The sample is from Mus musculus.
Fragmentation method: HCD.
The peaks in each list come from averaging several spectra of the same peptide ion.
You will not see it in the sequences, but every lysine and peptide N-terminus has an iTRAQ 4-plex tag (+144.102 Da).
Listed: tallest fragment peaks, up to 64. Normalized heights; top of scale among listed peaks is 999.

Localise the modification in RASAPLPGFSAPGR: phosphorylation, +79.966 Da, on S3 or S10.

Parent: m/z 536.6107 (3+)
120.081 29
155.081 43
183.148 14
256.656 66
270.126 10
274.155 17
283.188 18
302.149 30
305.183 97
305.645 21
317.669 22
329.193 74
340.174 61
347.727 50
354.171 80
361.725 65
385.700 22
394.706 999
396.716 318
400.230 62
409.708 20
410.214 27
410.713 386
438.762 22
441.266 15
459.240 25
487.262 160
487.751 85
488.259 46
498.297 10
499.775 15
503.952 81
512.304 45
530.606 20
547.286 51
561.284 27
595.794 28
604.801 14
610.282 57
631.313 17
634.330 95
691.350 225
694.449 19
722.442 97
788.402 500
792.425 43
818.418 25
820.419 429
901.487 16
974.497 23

The site of modification is S3; the peptide is RAS[Phospho]APLPGFSAPGR. The site that agrees with y8^2 at 394.706, y8 at 788.402 and b6 at 820.419 is S3 and not S10.

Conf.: 0.99
Assignments: 329.193 (y3), 400.230 (y4), 487.262 (y5), 634.330 (y6), 317.669 (y6^2), 691.350 (y7), 788.402 (y8), 394.706 (y8^2), 901.487 (y9), 499.775 (y10^2), 270.126 (b3^2), 610.282 (b4), 305.645 (b4^2), 354.171 (b5^2), 820.419 (b6), 410.713 (b6^2), 459.240 (b7^2), 974.497 (b8), 487.751 (b8^2), 561.284 (b9^2), 604.801 (b10^2), 385.700 (y8-H2O^2), 441.266 (b3-H3PO4), 512.304 (b4-H3PO4), 256.656 (b4-H3PO4^2), 305.183 (b5-H3PO4^2), 722.442 (b6-H3PO4), 361.725 (b6-H3PO4^2), 438.762 (b8-H3PO4^2), 595.794 (b10-H2O^2), 631.313 (b11-H2O^2), 792.425 (a6), 503.952 (parent-H3PO4^3), 530.606 (parent-H2O^3), 155.081 (PG internal), 302.149 (PGF internal), 120.081 (Imm-F), 488.259 (b8^2 M+1)